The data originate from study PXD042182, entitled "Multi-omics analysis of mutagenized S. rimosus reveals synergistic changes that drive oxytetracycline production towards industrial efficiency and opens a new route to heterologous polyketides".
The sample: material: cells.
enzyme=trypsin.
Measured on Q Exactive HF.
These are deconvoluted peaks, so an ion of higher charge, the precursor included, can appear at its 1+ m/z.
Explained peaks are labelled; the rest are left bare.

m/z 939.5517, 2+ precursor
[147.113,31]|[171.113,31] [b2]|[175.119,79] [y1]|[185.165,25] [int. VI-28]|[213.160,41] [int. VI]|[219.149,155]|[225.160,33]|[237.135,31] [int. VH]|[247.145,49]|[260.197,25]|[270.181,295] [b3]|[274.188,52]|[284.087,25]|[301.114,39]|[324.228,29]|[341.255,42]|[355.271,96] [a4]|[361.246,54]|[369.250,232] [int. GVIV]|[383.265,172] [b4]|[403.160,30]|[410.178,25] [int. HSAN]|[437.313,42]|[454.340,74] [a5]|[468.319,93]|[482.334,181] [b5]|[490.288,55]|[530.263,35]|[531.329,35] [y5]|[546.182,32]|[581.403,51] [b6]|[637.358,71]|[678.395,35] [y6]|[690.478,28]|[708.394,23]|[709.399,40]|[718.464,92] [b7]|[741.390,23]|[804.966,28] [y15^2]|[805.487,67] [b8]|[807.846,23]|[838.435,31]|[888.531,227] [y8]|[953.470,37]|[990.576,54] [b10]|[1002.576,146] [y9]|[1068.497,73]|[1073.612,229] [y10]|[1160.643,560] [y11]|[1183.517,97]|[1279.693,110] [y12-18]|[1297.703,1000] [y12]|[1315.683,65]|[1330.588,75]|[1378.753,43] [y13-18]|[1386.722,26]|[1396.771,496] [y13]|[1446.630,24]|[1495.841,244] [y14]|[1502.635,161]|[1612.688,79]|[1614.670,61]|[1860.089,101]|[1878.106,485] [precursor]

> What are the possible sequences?
IGVIVVHSANPLFAATIR
Confidence: 99%
Other possibilities: none found

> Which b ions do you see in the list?
b2, b3, b4, b5, b6, b7, b8 and b10.

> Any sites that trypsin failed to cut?
No missed cleavages.

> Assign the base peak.
The ion at m/z 1297.703 is y12, corresponding to the last 12 residues (HSANPLFAATIR), charge 1+.

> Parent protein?
Thermophilic serine proteinase (SRIMR7_31970, A0ABY3Z8Z8), residues 85 to 102.